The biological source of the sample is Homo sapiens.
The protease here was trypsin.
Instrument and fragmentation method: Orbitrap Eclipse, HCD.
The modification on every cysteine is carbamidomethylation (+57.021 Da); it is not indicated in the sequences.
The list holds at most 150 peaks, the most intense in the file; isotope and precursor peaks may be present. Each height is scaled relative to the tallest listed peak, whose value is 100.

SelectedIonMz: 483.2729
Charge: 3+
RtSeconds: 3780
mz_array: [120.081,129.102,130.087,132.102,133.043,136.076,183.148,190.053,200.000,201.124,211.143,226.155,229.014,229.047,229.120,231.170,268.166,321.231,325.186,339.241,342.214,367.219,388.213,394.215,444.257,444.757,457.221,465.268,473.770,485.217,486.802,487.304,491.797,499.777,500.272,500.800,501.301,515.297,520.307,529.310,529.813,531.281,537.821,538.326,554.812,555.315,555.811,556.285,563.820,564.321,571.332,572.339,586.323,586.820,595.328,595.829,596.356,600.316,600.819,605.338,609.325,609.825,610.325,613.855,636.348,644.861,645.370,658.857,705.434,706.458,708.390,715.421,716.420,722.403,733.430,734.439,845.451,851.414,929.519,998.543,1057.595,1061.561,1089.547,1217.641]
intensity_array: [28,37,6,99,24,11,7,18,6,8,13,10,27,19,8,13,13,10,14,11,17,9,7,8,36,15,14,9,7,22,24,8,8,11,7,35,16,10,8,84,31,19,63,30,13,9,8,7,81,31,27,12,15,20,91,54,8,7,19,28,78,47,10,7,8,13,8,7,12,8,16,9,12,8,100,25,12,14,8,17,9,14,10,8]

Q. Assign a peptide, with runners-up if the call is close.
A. {"KPIGSLHPGLGCVL": "almost certain, 99%"}

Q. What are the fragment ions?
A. y1 132.102, y2 231.170, b2 226.155, b3 339.241, b7 733.430, b7++ 367.219, b9++ 444.257, b10++ 500.800, b11++ 529.310, b12 1217.641, b12++ 609.325, b13++ 658.857, b3-H2O 321.231, b7-H2O 715.421, b10-H2O++ 491.797, b11-H2O++ 520.307, b12-H2O++ 600.316, b12-NH3++ 600.819, a7 705.434, internal PIG 268.166, internal PGLG 325.186, internal PGLGC 485.217, internal PIGSLH 605.338, immonium C(cam) 133.043, b9++ 13C 444.757, b10++ 13C 501.301, b11++ 13C 529.813, b12++ 13C 609.825, b12++ 13C2 610.325, b7 13C 734.439

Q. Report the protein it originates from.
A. IQ motif and SEC7 domain-containing protein 1 (IQSEC1, Q6DN90), residues 733 to 746.

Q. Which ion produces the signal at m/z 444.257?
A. What appears at m/z 444.257 is b9++, namely the first 9 residues (KPIGSLHPG), charge 2+.